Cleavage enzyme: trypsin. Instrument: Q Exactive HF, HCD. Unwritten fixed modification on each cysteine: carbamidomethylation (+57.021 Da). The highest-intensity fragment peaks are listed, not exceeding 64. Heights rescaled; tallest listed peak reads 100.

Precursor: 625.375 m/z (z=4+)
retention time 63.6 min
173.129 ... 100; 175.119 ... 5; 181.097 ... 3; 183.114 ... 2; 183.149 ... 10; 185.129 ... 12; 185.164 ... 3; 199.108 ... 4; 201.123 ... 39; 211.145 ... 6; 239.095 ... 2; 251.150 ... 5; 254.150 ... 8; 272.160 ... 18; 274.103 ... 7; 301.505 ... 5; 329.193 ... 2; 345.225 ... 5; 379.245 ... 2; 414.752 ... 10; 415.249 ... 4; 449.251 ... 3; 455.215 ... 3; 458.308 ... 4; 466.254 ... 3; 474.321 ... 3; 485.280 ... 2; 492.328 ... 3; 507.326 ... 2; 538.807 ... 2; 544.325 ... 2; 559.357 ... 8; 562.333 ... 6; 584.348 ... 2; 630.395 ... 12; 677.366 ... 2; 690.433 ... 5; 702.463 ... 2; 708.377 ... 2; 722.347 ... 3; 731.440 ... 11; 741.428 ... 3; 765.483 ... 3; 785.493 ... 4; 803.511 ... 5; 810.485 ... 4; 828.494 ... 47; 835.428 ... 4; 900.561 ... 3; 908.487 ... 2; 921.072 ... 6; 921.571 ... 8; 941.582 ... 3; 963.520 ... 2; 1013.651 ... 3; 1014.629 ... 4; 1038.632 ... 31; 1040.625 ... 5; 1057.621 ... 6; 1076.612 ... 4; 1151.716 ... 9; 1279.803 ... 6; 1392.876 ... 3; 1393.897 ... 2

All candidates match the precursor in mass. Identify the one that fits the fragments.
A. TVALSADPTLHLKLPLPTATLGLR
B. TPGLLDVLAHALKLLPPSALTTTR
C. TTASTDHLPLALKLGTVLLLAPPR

TVALSADPTLHLKLPLPTATLGLR, candidate A.

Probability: 99%
Identified fragments: 175.12: y1; 345.23: y3; 458.31: y4; 559.36: y5; 630.40: y6; 731.44: y7; 828.49: y8; 414.75: y8 2+; 941.58: y9; 1038.63: y10; 1151.72: y11; 1279.80: y12; 765.48: y14 2+; 921.07: y17 2+; 1057.62: y20 2+; 201.12: b2; 272.16: b3; 810.49: y8-H2O; 183.11: b2-H2O; 254.15: b3-H2O; 173.13: a2; 181.10: PT-H2O internal; 183.15: LP-CO internal; 185.13: AL internal; 199.11: PT internal; 211.15: LP internal; 251.15: LH internal; 274.10: SAD internal; 379.25: HLK internal; 449.25: PTLH internal; 492.33: LHLK internal; 562.33: PTLHL internal; 690.43: PTLHLK internal; 921.57: y17 2+ iso1